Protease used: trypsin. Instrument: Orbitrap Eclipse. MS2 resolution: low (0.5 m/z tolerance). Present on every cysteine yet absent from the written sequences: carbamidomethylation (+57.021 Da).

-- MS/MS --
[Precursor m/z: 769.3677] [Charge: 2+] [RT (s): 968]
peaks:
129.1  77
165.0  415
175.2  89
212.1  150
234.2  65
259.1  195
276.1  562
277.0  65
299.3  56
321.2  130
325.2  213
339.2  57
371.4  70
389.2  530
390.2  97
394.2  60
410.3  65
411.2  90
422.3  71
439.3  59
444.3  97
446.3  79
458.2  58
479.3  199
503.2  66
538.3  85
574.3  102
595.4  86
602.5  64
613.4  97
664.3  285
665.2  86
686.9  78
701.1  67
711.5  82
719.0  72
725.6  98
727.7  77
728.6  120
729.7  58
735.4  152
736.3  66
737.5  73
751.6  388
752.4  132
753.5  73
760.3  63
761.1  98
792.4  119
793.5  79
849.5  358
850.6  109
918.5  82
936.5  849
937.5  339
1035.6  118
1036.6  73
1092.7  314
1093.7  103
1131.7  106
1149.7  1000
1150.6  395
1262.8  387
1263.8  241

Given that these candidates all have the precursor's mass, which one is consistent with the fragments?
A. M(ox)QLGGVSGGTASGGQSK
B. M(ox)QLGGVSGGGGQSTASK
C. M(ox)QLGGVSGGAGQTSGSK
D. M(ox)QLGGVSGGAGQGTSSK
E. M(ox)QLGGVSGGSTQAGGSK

Answer: D
How many b and y ions does each candidate match? 14 for A, 14 for B, 16 for C, 18 for D and 14 for E.

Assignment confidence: confident
Ion assignments: 129.1 (y1-H2O), 234.2 (y2), 259.1 (b2-NH3), 276.1 (b2), 321.2 (y3), 389.2 (b3), 390.2 (b3 isotope), 422.3 (y4), 446.3 (b4), 479.3 (y5), 503.2 (b5), 574.3 (a6), 602.5 (b6), 664.3 (y7), 665.2 (y7 isotope), 686.9 (y16-H2O^2+), 735.4 (y8), 736.3 (y8 isotope), 792.4 (y9), 793.5 (y9 isotope), 849.5 (y10), 850.6 (y10 isotope), 918.5 (y11-H2O), 936.5 (y11), 937.5 (y11 isotope), 1035.6 (y12), 1036.6 (y12 isotope), 1092.7 (y13), 1093.7 (y13 isotope), 1149.7 (y14), 1150.6 (y14 isotope), 1262.8 (y15), 1263.8 (y15 isotope)